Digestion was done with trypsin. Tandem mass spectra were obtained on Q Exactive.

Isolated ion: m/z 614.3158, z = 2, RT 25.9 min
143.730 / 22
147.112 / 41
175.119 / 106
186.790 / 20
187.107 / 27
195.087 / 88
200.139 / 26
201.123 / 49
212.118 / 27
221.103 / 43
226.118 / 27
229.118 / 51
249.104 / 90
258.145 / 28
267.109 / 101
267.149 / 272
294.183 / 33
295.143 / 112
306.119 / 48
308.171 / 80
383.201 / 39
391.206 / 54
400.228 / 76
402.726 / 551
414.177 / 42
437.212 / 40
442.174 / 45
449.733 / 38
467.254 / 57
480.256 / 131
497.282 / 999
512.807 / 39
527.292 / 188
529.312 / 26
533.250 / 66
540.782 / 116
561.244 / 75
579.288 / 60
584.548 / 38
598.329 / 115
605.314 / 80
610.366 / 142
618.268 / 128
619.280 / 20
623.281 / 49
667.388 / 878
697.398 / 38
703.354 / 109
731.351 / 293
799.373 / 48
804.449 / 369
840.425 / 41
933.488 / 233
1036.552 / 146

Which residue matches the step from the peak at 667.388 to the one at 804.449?
gap=137.061; residue=histidine (H); residue mass=137.059

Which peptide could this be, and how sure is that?
1) FFEHGLPPQR (confidence 99%)

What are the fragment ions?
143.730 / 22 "unassigned"
147.112 / 41 "unassigned"
175.119 / 106 "y1"
186.790 / 20 "unassigned"
187.107 / 27 "unassigned"
195.087 / 88 "internal HG"
200.139 / 26 "unassigned"
201.123 / 49 "unassigned"
212.118 / 27 "unassigned"
221.103 / 43 "unassigned"
226.118 / 27 "internal PQ"
229.118 / 51 "unassigned"
249.104 / 90 "unassigned"
258.145 / 28 "unassigned"
267.109 / 101 "internal EH"
267.149 / 272 "a2"
294.183 / 33 "unassigned"
295.143 / 112 "b2"
306.119 / 48 "unassigned"
308.171 / 80 "internal HGL"
383.201 / 39 "y3-17"
391.206 / 54 "unassigned"
400.228 / 76 "y3"
402.726 / 551 "y7(2+)"
414.177 / 42 "internal FEH"
437.212 / 40 "internal EHGL"
442.174 / 45 "unassigned"
449.733 / 38 "unassigned"
467.254 / 57 "unassigned"
480.256 / 131 "y4-17"
497.282 / 999 "y4"
512.807 / 39 "unassigned"
527.292 / 188 "unassigned"
529.312 / 26 "unassigned"
533.250 / 66 "a4"
540.782 / 116 "y9(2+)"
561.244 / 75 "b4"
579.288 / 60 "unassigned"
584.548 / 38 "unassigned"
598.329 / 115 "unassigned"
605.314 / 80 "prec-18(2+)"
610.366 / 142 "y5"
618.268 / 128 "b5"
619.280 / 20 "unassigned"
623.281 / 49 "unassigned"
667.388 / 878 "y6"
697.398 / 38 "unassigned"
703.354 / 109 "a6"
731.351 / 293 "b6"
799.373 / 48 "unassigned"
804.449 / 369 "y7"
840.425 / 41 "unassigned"
933.488 / 233 "y8"
1036.552 / 146 "unassigned"

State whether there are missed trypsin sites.
Count: 0.

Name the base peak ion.
m/z 497.282 = y4; the last 4 residues (PPQR), charge 1+.